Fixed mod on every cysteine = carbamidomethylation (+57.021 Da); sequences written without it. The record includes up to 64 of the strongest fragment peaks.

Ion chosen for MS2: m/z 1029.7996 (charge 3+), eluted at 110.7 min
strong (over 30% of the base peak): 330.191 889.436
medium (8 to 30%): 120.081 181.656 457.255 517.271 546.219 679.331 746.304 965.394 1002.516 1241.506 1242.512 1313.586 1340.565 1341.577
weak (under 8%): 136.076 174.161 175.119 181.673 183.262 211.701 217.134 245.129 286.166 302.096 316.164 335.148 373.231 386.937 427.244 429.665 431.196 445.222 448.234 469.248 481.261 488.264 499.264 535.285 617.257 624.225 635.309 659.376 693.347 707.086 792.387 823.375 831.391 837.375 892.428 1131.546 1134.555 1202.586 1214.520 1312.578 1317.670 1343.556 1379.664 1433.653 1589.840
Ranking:
* YRTDNGEEFEVPFADDAEIPGTWLCR | 0.90
PTMs: only the fixed ones; Calculated monoisotopic mass: 3086.3716 Da; Explained intensity: 46%; Backbone bonds with an ion: 11 of 25; Taxon: Mycobacterium tuberculosis; Observed mass: 3086.377 Da; Order taken from the database: Y1-E8, F9-E10, P12-D16, G21-W23
Assignments:
- y7, 889.44
- b10 iso1, 1242.51
- b11 iso1, 1341.58
- b10, 1241.51
- b11, 1340.57
- PFADD internal, 546.22
- b8, 965.39
- y8, 1002.52
- a11 iso1, 1313.59
- imm. F, 120.08
- y7^2+, 445.22
- y10, 1202.59
- PFA internal, 316.16
- a11, 1312.58
- y9, 1131.55
- PFADDA internal, 617.26
- ADD internal, 302.10
- y1, 175.12
- y6, 792.39
- y3, 448.23
- y2, 335.15
- imm. Y, 136.08

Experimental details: The sample was taken from Mycobacterium tuberculosis H37Rv. The digestion used trypsin. Acquisition instrument: Orbitrap Eclipse.